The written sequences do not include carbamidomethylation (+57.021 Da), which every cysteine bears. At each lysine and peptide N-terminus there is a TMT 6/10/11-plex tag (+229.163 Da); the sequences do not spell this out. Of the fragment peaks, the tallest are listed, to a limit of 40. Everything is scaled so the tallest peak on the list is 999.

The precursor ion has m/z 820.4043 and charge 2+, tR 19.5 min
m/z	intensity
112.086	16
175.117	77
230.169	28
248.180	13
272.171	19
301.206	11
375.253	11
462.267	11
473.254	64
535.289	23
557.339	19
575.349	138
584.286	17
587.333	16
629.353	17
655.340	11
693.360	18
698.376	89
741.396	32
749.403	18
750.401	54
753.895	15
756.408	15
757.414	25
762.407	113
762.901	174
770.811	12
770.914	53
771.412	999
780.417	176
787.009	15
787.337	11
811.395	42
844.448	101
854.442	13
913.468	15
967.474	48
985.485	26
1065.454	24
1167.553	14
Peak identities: 771.41 parent-H3PO4++ | 575.35 y5 | 844.45 y8 | 698.38 b5-H3PO4 | 175.12 y1 | 473.25 b3 | 967.47 b8-H3PO4 | 811.40 parent-H2O++ | 230.17 tag ion | 1065.45 b8 | 535.29 y10-H3PO4++ | 557.34 y5-H2O | 629.35 b4 | 112.09 immonium R-NH3 | 913.47 y9-H3PO4 | 1167.55 y10 | 462.27 y4 | 301.21 b1
Proposed peptides: {"AGDRS[Phospho]PGDLSTVR": 0.99}
Elemental formula: C61[13C]4H112N20[15N]O26P | Calculated mass: 1638.7930 Da | Precursor mass error: +0.7 ppm | Matched intensity: 67% | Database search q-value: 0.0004

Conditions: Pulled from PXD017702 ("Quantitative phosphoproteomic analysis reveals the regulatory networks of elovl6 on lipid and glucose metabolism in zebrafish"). The sample was prepared from Danio rerio. The study asks how loss of the fatty acid elongase elovl6 rewires lipid and glucose metabolism in zebrafish liver. Livers of wild-type and elovl6 knockout fish (three fish pooled per sample, three samples per genotype) were analysed by transcriptomics, TMT proteomics and TMT phosphoproteomics. These runs are high-pH fractions of one TMT-labelled, phosphopeptide-enriched pool holding both genotypes. Sample details: material: liver; extract: IMAC phosphopeptide enrichment; tmt mix: wild type and elovl6 knockout livers. enzyme=trypsin. Peptides were fragmented with HCD and the spectra were recorded on Q Exactive Plus.